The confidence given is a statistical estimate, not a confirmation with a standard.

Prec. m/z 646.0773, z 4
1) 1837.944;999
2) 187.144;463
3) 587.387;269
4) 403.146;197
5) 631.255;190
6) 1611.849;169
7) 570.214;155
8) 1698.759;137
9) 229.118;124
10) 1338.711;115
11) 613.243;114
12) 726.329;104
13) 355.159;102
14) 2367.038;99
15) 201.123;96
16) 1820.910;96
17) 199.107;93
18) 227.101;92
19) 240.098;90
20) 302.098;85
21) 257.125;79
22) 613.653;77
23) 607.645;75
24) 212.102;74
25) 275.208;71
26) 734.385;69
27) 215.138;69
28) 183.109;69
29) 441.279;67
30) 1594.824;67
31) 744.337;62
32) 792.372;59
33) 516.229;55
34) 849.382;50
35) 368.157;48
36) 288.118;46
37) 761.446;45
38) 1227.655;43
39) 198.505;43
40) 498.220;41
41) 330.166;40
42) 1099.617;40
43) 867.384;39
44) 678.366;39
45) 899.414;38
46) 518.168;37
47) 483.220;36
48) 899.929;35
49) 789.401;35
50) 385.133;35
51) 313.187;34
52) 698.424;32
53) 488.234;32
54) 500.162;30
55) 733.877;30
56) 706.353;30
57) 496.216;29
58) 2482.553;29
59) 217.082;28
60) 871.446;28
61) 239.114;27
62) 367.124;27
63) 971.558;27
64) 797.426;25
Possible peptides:
* LDTADDIPEQQQQQQQQPSKKK (99%)
Modifications: none
Chemical formula: C107H177N33O41
Error: +0.8 ppm
Share of listed intensity explained: 64%
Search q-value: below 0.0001
Protein match: Nucleoporin NUP120 (SMACR_04276, A0A8S8ZYE1)
Species: Sordaria macrospora
Observed mass: 2580.280 Da
Order not shown by the fragments: L1-D2, A4-D5, P8-E9, P18-K20
Fragment annotation:
1) 1837.944;999 [y15]
2) 187.144;463 [?]
3) 587.387;269 [y5]
4) 403.146;197 [DTAD internal]
5) 631.255;190 [b6]
6) 1611.849;169 [y13]
7) 570.214;155 [?]
8) 1698.759;137 [?]
9) 229.118;124 [b2]
10) 1338.711;115 [y11-NH3]
11) 613.243;114 [b6-H2O]
12) 726.329;104 [b7-H2O]
13) 355.159;102 [PEQ internal]
14) 2367.038;99 [?]
15) 201.123;96 [a2]
16) 1820.910;96 [y15-NH3]
17) 199.107;93 [PE-CO internal]
18) 227.101;92 [PE internal]
19) 240.098;90 [?]
20) 302.098;85 [ADD internal]
21) 257.125;79 [QQ internal]
22) 613.653;77 [?]
23) 607.645;75 [?]
24) 212.102;74 [?]
25) 275.208;71 [y2]
26) 734.385;69 [?]
27) 215.138;69 [?]
28) 183.109;69 [?]
29) 441.279;67 [PSKK internal]
30) 1594.824;67 [y13-NH3]
31) 744.337;62 [b7]
32) 792.372;59 [?]
33) 516.229;55 [b5]
34) 849.382;50 [?]
35) 368.157;48 [?]
36) 288.118;46 [DTA internal]
37) 761.446;45 [?]
38) 1227.655;43 [?]
39) 198.505;43 [?]
40) 498.220;41 [b5-H2O]
41) 330.166;40 [b3]
42) 1099.617;40 [y9]
43) 867.384;39 [?]
44) 678.366;39 [y11 2+]
45) 899.414;38 [?]
46) 518.168;37 [?]
47) 483.220;36 [PEQQ internal]
48) 899.929;35 [?]
49) 789.401;35 [?]
50) 385.133;35 [?]
51) 313.187;34 [PSK internal]
52) 698.424;32 [y6-NH3]
53) 488.234;32 [a5]
54) 500.162;30 [?]
55) 733.877;30 [y12-NH3 2+]
56) 706.353;30 [?]
57) 496.216;29 [?]
58) 2482.553;29 [?]
59) 217.082;28 [DT internal]
60) 871.446;28 [?]
61) 239.114;27 [?]
62) 367.124;27 [?]
63) 971.558;27 [y8]
64) 797.426;25 [y13-H2O 2+]

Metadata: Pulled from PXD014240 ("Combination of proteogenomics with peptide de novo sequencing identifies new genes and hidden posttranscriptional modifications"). The biological material was derived from Sordaria macrospora. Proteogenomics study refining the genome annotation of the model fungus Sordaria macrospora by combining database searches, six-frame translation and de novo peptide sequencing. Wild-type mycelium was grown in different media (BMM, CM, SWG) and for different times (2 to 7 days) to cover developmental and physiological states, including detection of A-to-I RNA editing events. The sample: strain: R19027 (wild type); genotype: wild type; genome: PRJNA391581; material: mycelium; time: 7 days; medium: BMM liquid medium; method: trypsin digestion, pH 8. The digest was prepared with trypsin.